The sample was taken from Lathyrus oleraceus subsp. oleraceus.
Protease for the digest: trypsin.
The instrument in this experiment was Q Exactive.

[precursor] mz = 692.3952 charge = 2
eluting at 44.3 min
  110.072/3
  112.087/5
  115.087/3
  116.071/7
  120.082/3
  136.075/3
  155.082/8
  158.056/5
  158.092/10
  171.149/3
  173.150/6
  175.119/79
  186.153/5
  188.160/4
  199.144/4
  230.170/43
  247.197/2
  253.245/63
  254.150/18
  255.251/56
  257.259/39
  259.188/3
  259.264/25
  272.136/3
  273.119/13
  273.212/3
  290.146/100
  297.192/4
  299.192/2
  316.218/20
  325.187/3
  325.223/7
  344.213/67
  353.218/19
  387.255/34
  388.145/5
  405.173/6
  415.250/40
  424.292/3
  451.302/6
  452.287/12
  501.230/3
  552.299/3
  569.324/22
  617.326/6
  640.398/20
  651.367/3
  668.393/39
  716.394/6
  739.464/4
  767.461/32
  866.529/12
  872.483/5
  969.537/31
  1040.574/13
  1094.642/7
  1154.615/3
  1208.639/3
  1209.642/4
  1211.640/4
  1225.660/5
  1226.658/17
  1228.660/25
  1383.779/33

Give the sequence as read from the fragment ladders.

The precursor ion (m/z 692.3952, charge 2+) has a neutral mass of 1382.776 Da.

Beginning at water plus a proton (19.018), read the y ions from the C-terminus:
y1 175.119: +156.101 = R
y2 290.146: +115.027 = D
y3 405.173: +115.027 = D
y5 617.326: +212.153 = a gap consistent with L/I + V
y6 716.394: +99.068 = V
y? 872.483: +156.089 = a gap consistent with R, or G + V
y? 969.537: +97.054 = P
y? 1040.574: +71.037 = A
Gap from the last y ion to MH+: 343.21 = N with the terminal +229.16

b ladder as read from the N-terminus, with a proton (1.007) as the base:
b1 344.213: +343.206 = N with the terminal +229.16
b2 415.250: +71.037 = A
b4 569.324: +154.074 = a gap consistent with G + P
b5 668.393: +99.069 = V
b6 767.461: +99.068 = V
b7 866.529: +99.068 = V
b9 1094.642: +228.113 = a gap consistent with D + L/I, or E + V, or M + P
Step from the last b ion to MH+ less water: 271.13 = a gap consistent with D + R

Across the two ladders, b 569.324 to the complement of y 872.483: 57.02 = G
Across the two ladders, b 866.529 to the complement of y 405.173: 113.09 = L/I

Matched peptide: [TMT6plex]-NAPGVVVIDDR. Calculated mass: 1382.772 Da. These steps cannot tell L from I.

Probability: 99%
Fragment assignments:
  112.09 Imm-R-NH3
  155.08 internal-PG
  158.09 y1-NH3
  171.15 internal-VV-CO
  175.12 y1
  199.14 internal-VV
  230.17 intact tag
  254.15 internal-PGV
  272.14 y2-H2O
  273.12 y2-NH3
  290.15 y2
  316.22 a1
  325.19 internal-APGV
  344.21 b1
  353.22 internal-PGVV
  387.26 a2
  388.15 y3-NH3
  405.17 y3
  415.25 b2
  452.29 internal-PGVVV
  501.23 y4-NH3
  552.30 b4-NH3
  569.32 b4
  617.33 y5
  640.40 a5
  651.37 b5-NH3
  668.39 b5
  716.39 y6
  739.46 a6
  767.46 b6
  866.53 b7
  872.48 y8
  969.54 y9
  1040.57 y10
  1094.64 b9
  1383.78 prec